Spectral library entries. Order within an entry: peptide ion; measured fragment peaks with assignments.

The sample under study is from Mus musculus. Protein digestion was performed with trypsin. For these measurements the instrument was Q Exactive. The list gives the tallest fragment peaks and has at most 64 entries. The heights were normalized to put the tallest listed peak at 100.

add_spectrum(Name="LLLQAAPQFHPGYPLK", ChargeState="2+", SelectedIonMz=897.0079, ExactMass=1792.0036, mz_values=[130.086, 147.113, 155.082, 199.181, 200.103, 226.119, 227.176, 242.150, 271.140, 304.458, 313.187, 322.249, 357.249, 369.252, 381.250, 384.226, 415.198, 426.272, 497.307, 510.247, 592.315, 674.388, 811.446, 827.384, 1183.627, 1254.671, 1325.703, 1326.704, 1327.691, 1368.964], intensity_values=[3, 6, 5, 31, 6, 7, 46, 18, 5, 5, 22, 5, 22, 5, 5, 6, 6, 8, 9, 17, 19, 85, 7, 26, 100, 43, 25, 27, 7, 7], ann=["y1-NH3+", "y1+", "internal PG", "a2+", "internal QA", "internal PQ", "b2+", "internal LQ", "internal QAA", "", "internal LQA", "b3-H2O+", "y3+", "", "", "internal LQAA", "internal PGYP", "internal LLQA", "", "internal PQFH", "y10++", "y6+", "y7+", "", "y10+", "y11+", "y12+", "y12+ 13C", "", ""])
Confidence: confident